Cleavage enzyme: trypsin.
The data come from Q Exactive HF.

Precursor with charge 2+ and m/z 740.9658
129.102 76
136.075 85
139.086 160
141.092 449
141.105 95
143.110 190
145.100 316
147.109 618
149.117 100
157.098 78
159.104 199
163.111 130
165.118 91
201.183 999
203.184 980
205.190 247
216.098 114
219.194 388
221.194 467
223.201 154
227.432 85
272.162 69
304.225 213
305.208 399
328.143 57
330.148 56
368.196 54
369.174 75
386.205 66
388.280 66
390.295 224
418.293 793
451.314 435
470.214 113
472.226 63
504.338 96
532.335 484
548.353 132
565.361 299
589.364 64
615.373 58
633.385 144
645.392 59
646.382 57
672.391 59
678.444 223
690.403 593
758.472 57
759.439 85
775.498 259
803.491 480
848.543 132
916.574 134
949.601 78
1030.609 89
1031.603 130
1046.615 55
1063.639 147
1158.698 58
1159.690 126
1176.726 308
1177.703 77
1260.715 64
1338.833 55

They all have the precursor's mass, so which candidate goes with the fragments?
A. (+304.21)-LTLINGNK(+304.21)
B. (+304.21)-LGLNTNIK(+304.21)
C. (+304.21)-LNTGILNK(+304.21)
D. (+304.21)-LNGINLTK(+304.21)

(+304.21)-LNTGILNK(+304.21), labeled C. The b and y ion matches total 7 for A, 7 for B, 13 for C and 7 for D.

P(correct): 99%
Interpreted peaks:
internal NTGI: 386.205
a1: 390.295
b1: 418.293
y1: 451.314
a2: 504.338
b2: 532.335
y2: 565.361
b3-18: 615.373
b3: 633.385
b4-18: 672.391
y3: 678.444
b4: 690.403
a5: 775.498
b5: 803.491
y5: 848.543
b6: 916.574
y6: 949.601
b7: 1030.609
y7-17: 1046.615
y7: 1063.639